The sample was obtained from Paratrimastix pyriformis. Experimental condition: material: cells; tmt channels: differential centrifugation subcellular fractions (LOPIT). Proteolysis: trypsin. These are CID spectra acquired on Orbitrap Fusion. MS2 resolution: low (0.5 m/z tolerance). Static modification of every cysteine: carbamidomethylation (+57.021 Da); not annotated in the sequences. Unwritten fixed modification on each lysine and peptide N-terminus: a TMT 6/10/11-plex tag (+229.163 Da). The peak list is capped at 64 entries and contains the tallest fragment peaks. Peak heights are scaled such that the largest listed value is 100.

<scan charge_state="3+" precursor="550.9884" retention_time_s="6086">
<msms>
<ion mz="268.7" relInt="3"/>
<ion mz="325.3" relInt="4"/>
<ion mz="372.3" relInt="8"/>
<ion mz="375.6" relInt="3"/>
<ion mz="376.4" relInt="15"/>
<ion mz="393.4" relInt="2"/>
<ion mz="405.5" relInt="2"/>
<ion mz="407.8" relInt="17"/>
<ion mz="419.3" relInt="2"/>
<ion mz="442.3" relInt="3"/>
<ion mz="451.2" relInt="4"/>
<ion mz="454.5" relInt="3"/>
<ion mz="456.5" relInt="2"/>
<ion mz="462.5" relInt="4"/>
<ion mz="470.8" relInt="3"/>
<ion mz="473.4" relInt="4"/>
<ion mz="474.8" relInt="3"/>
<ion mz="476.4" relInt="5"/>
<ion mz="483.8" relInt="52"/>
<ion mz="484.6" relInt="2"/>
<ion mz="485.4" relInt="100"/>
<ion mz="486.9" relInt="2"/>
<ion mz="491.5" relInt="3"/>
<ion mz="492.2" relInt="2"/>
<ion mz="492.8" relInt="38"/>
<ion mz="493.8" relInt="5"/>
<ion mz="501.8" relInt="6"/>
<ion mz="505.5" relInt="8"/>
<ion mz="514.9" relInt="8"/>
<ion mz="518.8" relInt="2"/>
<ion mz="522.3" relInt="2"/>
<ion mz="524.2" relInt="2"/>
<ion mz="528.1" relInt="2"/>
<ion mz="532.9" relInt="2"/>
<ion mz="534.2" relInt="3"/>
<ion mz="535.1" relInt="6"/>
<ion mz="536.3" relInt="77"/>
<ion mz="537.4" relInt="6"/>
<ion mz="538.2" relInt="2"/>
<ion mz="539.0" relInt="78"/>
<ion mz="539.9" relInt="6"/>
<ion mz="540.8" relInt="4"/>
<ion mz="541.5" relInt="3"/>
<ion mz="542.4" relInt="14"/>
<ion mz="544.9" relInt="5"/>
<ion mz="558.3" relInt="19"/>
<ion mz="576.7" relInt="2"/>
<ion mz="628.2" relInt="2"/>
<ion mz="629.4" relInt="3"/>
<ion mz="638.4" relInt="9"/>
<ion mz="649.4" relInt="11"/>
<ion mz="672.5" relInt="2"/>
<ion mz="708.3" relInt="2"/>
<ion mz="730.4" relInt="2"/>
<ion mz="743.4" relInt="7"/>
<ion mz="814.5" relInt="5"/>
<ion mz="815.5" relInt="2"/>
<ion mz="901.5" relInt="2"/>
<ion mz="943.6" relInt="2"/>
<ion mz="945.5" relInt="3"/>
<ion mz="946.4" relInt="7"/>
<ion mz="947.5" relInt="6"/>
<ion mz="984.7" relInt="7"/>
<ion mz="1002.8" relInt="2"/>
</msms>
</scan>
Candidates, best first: {"VETIAASTLCK": "confident"}
Error: +0.4 ppm | Bonds covered: 6 of 10 | Protein match: Serine hydroxymethyltransferase (PAPYR_5925, A0ABQ8UKY6) | Location: 108-118 | Protein's organism: Paratrimastix pyriformis | Precursor neutral mass: 1649.943 Da | Residues whose order the peaks leave open: V1-A5
Fragment annotation: 372.3 is b5²⁺, 376.4 is y1, 407.8 is b6²⁺, 419.3 is y5²⁺, 451.2 is b7²⁺, 492.8 is b8-H2O²⁺, 501.8 is b8²⁺, 536.3 is y2, 537.4 is y2+i, 542.4 is b3-NH3, 558.3 is b9²⁺, 638.4 is b10²⁺, 649.4 is y3, 743.4 is b5, 814.5 is b6, 815.5 is b6+i, 901.5 is b7